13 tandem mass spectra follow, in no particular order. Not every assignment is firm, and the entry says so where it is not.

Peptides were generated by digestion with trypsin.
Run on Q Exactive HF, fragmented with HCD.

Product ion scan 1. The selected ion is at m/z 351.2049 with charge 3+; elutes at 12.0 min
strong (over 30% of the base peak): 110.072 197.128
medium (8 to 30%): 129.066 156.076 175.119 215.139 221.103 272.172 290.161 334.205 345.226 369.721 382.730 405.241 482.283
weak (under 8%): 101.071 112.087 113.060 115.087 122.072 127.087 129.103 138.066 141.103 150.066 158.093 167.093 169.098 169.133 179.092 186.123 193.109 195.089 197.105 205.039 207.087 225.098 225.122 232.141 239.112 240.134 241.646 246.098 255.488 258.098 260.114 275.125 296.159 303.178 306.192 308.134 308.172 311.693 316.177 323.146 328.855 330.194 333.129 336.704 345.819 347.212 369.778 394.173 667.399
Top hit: EIAAK(cam)HGIR
Conf.: 90%
Identified fragments:
110.072,imm(H)
112.087,imm(R-NH3)
158.093,y1-NH3
167.093,internal-HG-CO
175.119,y1
195.089,internal-HG
215.139,a2
225.122,b2-H2O
241.646,y4++
296.159,b3-H2O
308.172,internal-HGI
334.205,y5++
345.226,y3
369.721,y6++
405.241,y7++
482.283,y4
667.399,y5

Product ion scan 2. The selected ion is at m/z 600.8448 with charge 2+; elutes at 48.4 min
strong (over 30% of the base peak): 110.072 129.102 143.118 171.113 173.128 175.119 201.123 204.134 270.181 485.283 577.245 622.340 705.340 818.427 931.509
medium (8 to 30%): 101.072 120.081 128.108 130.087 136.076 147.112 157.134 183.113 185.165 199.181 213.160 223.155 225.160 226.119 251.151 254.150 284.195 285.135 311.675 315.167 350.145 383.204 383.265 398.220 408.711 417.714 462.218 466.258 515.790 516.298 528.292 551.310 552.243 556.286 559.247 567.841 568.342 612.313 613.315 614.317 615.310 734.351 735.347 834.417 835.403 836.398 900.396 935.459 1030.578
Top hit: VAVLIKDEEGK
Conf.: 99%
Identified fragments:
129.102,y1-H2O
130.087,y1-NH3
143.118,a2
147.112,y1
171.113,b2
204.134,y2
270.181,b3
284.195,internal-AVL
315.167,y3-H2O
383.265,b4
462.218,y4
466.258,y8++
515.790,y9++
551.310,y10++
577.245,y5
705.340,y6
818.427,y7
931.509,y8
1030.578,y9

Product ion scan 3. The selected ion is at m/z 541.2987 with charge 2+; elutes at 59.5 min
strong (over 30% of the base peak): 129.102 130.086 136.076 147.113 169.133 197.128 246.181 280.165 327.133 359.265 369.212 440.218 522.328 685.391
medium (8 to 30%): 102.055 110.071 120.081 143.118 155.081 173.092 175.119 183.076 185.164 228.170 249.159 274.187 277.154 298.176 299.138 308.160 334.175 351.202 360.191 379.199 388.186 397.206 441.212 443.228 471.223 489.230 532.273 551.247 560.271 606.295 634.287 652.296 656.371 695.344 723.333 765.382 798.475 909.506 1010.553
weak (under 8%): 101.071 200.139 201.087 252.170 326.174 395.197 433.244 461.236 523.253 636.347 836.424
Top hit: AET(-h2o)LYYIVK
Conf.: 65%
Alternatives: AE(-h2o)TLYYIVK 25%
Identified fragments for the first candidate:
102.055,imm(E)
129.102,y1-H2O
130.086,y1-NH3
136.076,imm(Y)
147.113,y1
169.133,internal-T(-h2o)L-CO
173.092,a2
183.076,b2-H2O
197.128,internal-T(-h2o)L
201.087,b2
228.170,y2-H2O
246.181,y2
249.159,internal-LY-CO
277.154,internal-LY
299.138,internal-YY-CO
327.133,internal-YY
359.265,y3
360.191,internal-T(-h2o)LY
369.212,a4
379.199,b4-H2O
397.206,b4
440.218,internal-LYY
489.230,internal-ET(-h2o)LY
522.328,y4
523.253,internal-T(-h2o)LYY
532.273,a5
560.271,b5
685.391,y5
695.344,a6
723.333,b6
798.475,y6
836.424,b7
1010.553,y8

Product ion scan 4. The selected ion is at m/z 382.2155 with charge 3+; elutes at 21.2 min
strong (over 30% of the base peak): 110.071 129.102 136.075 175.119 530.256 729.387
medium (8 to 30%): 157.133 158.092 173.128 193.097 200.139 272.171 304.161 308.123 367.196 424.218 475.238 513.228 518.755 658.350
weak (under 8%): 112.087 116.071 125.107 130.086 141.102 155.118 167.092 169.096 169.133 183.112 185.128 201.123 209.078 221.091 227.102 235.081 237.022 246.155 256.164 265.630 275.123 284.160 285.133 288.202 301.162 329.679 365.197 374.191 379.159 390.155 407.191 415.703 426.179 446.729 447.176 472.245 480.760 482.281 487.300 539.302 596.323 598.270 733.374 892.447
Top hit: ALLNHNH(cam)LR
Conf.: 75%
Identified fragments:
110.071,imm(H)
112.087,imm(R-NH3)
157.133,a2
158.092,y1-NH3
175.119,y1
185.128,b2
288.202,y2
367.196,y5++
415.703,y6-NH3++
424.218,y6++
472.245,y7-NH3++
480.760,y7++
482.281,y3
596.323,y4
733.374,y5

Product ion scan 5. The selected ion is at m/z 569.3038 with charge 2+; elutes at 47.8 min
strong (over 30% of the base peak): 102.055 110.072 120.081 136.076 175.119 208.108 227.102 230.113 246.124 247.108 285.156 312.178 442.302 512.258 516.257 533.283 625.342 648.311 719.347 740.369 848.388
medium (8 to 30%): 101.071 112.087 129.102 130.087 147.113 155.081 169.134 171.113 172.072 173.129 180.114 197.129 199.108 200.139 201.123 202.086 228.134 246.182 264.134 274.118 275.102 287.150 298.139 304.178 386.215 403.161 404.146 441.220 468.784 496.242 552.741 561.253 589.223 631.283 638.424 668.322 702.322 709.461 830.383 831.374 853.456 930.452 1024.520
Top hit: LGNLDIAEHR
Conf.: 99%
Identified fragments:
102.055,imm(E)
110.072,imm(H)
112.087,imm(R-NH3)
171.113,b2
175.119,y1
285.156,b3
312.178,y2
441.220,y3
496.242,b5-NH3
512.258,y4
625.342,y5
740.369,y6
853.456,y7
1024.520,y9

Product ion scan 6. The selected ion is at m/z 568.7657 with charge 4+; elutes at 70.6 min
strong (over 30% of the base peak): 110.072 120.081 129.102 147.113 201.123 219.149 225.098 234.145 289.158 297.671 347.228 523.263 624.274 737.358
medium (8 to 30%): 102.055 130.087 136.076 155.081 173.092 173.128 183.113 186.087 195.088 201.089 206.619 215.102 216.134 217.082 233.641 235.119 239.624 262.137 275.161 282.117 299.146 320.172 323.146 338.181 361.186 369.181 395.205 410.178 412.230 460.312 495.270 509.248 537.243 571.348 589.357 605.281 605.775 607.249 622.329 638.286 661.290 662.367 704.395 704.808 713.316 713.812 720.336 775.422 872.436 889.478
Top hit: unknown

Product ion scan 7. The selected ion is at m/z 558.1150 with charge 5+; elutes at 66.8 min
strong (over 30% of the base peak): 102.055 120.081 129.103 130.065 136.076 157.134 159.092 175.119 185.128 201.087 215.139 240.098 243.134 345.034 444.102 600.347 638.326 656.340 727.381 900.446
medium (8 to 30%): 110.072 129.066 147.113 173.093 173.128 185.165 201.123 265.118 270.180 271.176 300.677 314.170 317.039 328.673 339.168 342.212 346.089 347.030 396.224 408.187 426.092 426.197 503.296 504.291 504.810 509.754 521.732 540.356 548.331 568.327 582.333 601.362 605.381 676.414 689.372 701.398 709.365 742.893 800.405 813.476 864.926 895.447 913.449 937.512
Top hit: GVQLHN(deam)EKDLTKPAVLEVITPTQVR
Conf.: 55%
Identified fragments:
102.055,imm(E)
110.072,imm(H)
129.103,a2
175.119,y1
300.677,y5++
503.296,y4
582.333,b16+++
600.347,y5
701.398,y6
937.512,b17++

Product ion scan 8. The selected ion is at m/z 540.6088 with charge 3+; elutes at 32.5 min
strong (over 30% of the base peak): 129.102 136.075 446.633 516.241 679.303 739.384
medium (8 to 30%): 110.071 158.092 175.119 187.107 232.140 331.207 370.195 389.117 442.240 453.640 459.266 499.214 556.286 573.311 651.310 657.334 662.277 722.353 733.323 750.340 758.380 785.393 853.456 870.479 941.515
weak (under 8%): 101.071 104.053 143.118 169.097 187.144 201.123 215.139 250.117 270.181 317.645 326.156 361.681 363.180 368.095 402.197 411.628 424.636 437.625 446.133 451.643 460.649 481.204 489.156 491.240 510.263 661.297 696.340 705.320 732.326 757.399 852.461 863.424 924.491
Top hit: KGSENYALT(-h2o)TNQGVR
Conf.: 75%
Alternatives: KGSENYALTT(-h2o)NQGVR 10%
Identified fragments for the first candidate:
101.071,imm(Q)
136.075,imm(Y)
158.092,y1-NH3
169.097,b2-NH3
175.119,y1
331.207,y3
370.195,y7-H2O++
402.197,b4
442.240,y4-NH3
459.266,y4
499.214,b5-NH3
516.241,b5
556.286,y5-NH3
573.311,y5
651.310,a6
657.334,y6-NH3
661.297,b6-H2O
662.277,b6-NH3
679.303,b6
732.326,b7-H2O
739.384,y7-H2O
750.340,b7
757.399,y7
852.461,y8-H2O
853.456,y8-NH3
863.424,b8
870.479,y8
924.491,y9-NH3
941.515,y9

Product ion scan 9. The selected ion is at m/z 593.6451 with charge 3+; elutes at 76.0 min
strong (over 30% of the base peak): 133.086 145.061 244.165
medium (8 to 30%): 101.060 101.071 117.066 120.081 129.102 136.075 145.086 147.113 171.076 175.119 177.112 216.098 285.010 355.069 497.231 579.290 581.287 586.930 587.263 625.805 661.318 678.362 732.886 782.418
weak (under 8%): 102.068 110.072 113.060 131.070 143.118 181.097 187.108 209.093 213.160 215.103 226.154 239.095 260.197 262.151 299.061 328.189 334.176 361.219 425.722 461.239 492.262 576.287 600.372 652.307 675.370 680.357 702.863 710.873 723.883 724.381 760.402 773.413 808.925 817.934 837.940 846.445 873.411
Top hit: SGAVDVIVVDSVAALTPK with a calcium ion in place of two protons (+37.947 Da); the site is not settled
Conf.: 40%
Identified fragments:
117.066,a2
129.102,y1-H2O
145.061,b2
147.113,y1
216.098,b3
226.154,y2-H2O
244.165,y2
328.189,y3-NH3
600.372,y6
675.370,y13++
723.883,y14-H2O++
724.381,y14-H2O++ isotope
732.886,y14++
773.413,y15-H2O++
782.418,y15++
808.925,y16-H2O++
817.934,y16++
837.940,y17-NH3++
846.445,y17++

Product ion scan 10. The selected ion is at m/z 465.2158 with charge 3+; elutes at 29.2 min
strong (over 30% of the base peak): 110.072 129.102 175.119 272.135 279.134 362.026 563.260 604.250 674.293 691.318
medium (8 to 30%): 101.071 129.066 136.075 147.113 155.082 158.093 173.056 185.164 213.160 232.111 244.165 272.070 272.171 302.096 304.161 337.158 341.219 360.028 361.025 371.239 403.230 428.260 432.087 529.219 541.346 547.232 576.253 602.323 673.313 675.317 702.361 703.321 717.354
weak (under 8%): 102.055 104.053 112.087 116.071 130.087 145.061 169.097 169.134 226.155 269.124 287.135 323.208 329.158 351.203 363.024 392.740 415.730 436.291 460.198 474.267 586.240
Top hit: RN(deam)GMSGVQC(cam)VER
Conf.: 90%
Identified fragments:
101.071,imm(Q)
102.055,imm(E)
104.053,imm(M)
112.087,imm(R-NH3)
145.061,internal-SG
158.093,y1-NH3
173.056,internal-N(deam)G
175.119,y1
272.135,b2
287.135,y2-NH3
304.161,y2
329.158,b3
337.158,y5-H2O++
403.230,y3
460.198,b4
529.219,b5-H2O
547.232,b5
563.260,y4
576.253,a6
586.240,b6-H2O
604.250,b6
673.313,y5-H2O
674.293,y5-NH3
691.318,y5
703.321,b7

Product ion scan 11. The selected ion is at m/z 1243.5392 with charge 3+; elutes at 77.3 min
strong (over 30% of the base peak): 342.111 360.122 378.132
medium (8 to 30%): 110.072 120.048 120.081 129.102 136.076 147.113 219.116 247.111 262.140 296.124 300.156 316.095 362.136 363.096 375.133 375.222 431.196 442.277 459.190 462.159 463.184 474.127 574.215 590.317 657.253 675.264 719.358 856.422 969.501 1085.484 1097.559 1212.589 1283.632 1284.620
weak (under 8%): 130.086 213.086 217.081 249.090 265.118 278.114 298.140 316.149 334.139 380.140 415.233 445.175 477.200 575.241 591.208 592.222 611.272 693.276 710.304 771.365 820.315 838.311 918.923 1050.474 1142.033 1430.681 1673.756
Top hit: MEC(cam)FDISHTM(ox)GEQTVASC(cam)VVFDANGPLRAEYR, carrying a sodium ion in place of a proton (+21.982 Da) at an undetermined site
Conf.: 25%
Alternatives: M(ox)EC(cam)FDISHTMGEQTVASC(cam)VVFDANGPLRAEYR and a sodium ion in place of a proton (+21.982 Da), position not fixed by the fragments 10%; EITHATEVNSSDRNSDQIDGSAGMDTDPHDETRK 10%
Identified fragments for the first candidate:
110.072,imm(H)
120.081,imm(F)
136.076,imm(Y)
1097.559,y9
1283.632,y11
1430.681,y12

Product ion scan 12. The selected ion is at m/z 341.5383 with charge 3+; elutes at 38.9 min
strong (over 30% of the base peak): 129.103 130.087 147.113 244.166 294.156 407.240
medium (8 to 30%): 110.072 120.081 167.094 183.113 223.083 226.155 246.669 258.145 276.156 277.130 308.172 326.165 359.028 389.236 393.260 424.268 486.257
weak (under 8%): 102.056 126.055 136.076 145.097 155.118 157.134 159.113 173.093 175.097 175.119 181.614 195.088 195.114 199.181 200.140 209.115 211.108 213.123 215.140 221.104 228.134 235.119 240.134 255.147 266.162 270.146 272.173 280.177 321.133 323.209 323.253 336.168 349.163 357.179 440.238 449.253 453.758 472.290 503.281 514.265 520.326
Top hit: VH(cam)IINLEK
Conf.: 65%
Alternatives: (cam)-VHIINLEK 10%
Identified fragments for the first candidate:
102.056,imm(E)
110.072,imm(H)
129.103,y1-H2O
130.087,y1-NH3
147.113,y1
200.140,internal-IN-CO
228.134,internal-IN
258.145,y2-H2O
266.162,a2
276.156,y2
280.177,internal-H(cam)I-CO
294.156,b2
308.172,internal-H(cam)I
357.179,internal-NLE
389.236,y3
407.240,b3
453.758,y7-NH3++
486.257,y4-NH3
503.281,y4
520.326,b4

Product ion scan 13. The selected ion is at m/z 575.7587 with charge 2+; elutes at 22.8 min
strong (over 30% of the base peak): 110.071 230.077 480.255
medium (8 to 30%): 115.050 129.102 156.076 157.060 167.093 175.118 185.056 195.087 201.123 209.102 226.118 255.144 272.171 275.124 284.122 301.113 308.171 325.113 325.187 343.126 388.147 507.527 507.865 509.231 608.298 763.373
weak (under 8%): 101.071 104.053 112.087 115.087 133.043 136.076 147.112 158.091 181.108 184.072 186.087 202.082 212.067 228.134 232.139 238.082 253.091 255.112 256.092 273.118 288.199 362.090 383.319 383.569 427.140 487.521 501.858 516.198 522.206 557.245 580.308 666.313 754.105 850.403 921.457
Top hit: NN(deam)ASPADPQVH
Conf.: 65%
Alternatives: N(deam)NASPADPQVH 35%
Identified fragments for the first candidate:
101.071,imm(Q)
110.071,imm(H)
156.076,y1
202.082,a2
212.067,b2-H2O
226.118,internal-PQ
228.134,internal-QV
230.077,b2
255.144,y2
273.118,a3
284.122,internal-PAD
301.113,b3
325.187,internal-PQV
388.147,b4
480.255,y4
509.231,internal-PADPQ
608.298,internal-PADPQV
666.313,y6
763.373,y7
850.403,y8